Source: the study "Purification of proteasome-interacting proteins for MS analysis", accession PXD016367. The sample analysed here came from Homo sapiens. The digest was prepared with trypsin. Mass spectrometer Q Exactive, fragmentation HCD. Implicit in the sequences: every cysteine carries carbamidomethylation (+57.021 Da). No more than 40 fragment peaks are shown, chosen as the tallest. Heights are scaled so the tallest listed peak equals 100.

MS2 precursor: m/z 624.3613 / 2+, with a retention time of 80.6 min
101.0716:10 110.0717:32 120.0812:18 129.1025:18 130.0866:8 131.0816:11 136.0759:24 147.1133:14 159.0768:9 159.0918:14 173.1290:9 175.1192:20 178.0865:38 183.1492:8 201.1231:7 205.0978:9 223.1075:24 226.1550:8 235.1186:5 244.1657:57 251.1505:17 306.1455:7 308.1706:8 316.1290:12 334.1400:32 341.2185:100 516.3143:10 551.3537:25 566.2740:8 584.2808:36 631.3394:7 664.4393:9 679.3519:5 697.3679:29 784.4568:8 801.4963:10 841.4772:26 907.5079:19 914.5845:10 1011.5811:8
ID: [Acetyl]-YQIHIPLPPK (confidence 0.85)
Chemical formula: C61H94N14O14 | Theoretical neutral mass: 1246.7074 Da | Precursor error: +0.5 ppm | Intensity explained: 72% | Source protein: 26S proteasome regulatory subunit 7 (PSMC2, P35998) | Stretches of unproven order: Y1-Q2, P6-L7
Peaks accounted for:
101.07: imm Q
110.07: imm H
129.10: y1-H2O
130.09: y1-NH3
136.08: imm Y
147.11: y1
178.09: a1
226.16: y2-H2O
244.17: y2
251.15: internal IH
306.15: a2
316.13: b2-H2O
334.14: b2
341.22: y3
551.35: y5
566.27: b4-H2O
584.28: b4
664.44: y6
679.35: b5-H2O
697.37: b5
801.50: y7
907.51: b7
914.58: y8